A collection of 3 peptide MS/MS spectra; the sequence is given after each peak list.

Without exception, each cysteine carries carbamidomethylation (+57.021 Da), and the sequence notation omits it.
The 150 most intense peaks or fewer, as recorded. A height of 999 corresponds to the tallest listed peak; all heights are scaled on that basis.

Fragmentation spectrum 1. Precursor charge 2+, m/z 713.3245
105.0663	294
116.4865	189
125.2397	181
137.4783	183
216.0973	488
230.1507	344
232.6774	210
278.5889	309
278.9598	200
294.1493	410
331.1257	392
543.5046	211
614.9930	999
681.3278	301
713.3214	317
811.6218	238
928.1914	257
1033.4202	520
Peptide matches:
- SQDEEHIGHVM(ox)K - 0.90
Precursor error: -0.7 ppm
Measured neutral mass: 1424.634 Da
Residues the ladder does not order: S1-Q2, E4-H9, M11-K12
Ion assignments:
216.0973  b2
230.1507  y2-CH4SO
294.1493  y2
331.1257  b3
681.3278  p-CH4SO 2+
713.3214  p 2+
1033.4202  b9

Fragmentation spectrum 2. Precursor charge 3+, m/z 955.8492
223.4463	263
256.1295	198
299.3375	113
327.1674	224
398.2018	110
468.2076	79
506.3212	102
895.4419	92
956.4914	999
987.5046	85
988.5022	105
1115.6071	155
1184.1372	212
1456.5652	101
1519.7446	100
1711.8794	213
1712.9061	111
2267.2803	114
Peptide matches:
- SPAAATTELAIKPAEDLAKEAQENLRK - 0.90
Precursor error: +0.5 ppm
Measured neutral mass: 2864.526 Da
Residues the ladder does not order: S1-A3, T7-K12, P13-A18, E20-K27
Ion assignments:
256.1295  b3
327.1674  b4
398.2018  b5
895.4419  b10-H2O
987.5046  y8
988.5022  y8 13C
1115.6071  y9
1184.1372  y21 2+
1711.8794  y15

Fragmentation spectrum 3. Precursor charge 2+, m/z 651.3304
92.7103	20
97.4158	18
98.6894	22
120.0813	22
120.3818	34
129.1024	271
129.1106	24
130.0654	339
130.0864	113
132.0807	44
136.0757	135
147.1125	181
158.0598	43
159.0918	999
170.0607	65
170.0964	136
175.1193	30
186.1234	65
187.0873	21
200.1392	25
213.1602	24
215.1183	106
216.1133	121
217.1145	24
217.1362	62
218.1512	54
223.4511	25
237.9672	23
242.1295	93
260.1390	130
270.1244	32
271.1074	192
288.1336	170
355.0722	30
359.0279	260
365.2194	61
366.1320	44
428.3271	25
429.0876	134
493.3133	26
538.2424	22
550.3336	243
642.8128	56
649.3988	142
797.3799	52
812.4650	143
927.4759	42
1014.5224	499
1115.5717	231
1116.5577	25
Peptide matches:
- WTSDYVGKFAK - 0.99
Precursor error: +0.8 ppm
Measured neutral mass: 1300.646 Da
Residues the ladder does not order: S3-D4
Ion assignments:
120.0813  F immonium
129.1024  y1-H2O
130.0864  y1-NH3
136.0757  Y immonium
147.1125  y1
159.0918  W immonium
186.1234  internal GK
200.1392  y2-H2O
218.1512  y2
260.1390  a2
270.1244  b2-H2O
288.1336  b2
365.2194  y3
366.1320  internal SDY
493.3133  y4
550.3336  y5
642.8128  p-NH3 2+
649.3988  y6
812.4650  y7
1014.5224  y9
1115.5717  y10

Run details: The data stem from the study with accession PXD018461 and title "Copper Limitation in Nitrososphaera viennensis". Sample source (organism): Nitrososphaera viennensis EN76. Proteolysis was carried out with trypsin. Spectrometer: Q Exactive Plus. Fragment peaks have been charge-reduced to 1+ wherever their charge could be determined.